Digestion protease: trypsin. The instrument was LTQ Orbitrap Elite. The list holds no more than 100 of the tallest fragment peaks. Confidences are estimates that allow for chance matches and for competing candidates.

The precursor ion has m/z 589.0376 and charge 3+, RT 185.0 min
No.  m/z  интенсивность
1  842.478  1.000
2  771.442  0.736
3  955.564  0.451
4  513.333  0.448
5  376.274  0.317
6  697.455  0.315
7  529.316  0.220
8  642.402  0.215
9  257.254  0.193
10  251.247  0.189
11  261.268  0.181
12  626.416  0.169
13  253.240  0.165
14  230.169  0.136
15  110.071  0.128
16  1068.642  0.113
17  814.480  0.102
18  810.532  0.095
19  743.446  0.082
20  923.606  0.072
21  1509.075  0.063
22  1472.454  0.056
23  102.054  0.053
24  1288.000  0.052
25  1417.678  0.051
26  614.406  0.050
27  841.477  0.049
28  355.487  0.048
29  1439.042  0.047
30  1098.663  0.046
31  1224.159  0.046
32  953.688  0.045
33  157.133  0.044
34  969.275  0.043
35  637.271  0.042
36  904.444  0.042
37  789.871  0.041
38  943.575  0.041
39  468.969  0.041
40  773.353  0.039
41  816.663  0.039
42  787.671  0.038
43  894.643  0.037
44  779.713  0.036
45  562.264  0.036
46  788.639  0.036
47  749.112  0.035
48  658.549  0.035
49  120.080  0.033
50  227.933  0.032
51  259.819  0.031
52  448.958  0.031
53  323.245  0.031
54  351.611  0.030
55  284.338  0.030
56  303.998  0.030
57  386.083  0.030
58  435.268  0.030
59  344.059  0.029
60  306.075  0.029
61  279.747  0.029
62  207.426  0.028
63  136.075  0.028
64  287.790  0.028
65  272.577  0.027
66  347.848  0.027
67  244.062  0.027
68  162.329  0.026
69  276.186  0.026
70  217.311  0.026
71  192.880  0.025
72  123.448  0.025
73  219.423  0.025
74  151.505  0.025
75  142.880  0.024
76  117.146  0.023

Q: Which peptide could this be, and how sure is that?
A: [+229.1629]-LGEIEAILALHK[+229.1629] (99%)

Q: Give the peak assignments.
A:
imm E: 102.054
imm H: 110.071
cleaved tag: 230.169
y1: 376.274
internal LALH: 435.268
y2: 513.333
b3: 529.316
a4: 614.406
y3: 626.416
b4: 642.402
y4: 697.455
a5: 743.446
b5: 771.442
y5: 810.532
a6: 814.480
b6: 842.478
b7: 955.564
b8: 1068.642

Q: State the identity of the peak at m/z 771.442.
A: At m/z 771.442: b5, corresponding to the first 5 residues (LGEIE), charge 1+.

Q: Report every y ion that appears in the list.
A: y1, y2, y3, y4 and y5.

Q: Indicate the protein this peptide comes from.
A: EF-hand domain-containing protein (MGAL_10B014583, A0A8B6BKK7), residues 121 to 132.

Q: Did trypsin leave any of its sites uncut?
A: Missed sites: 0.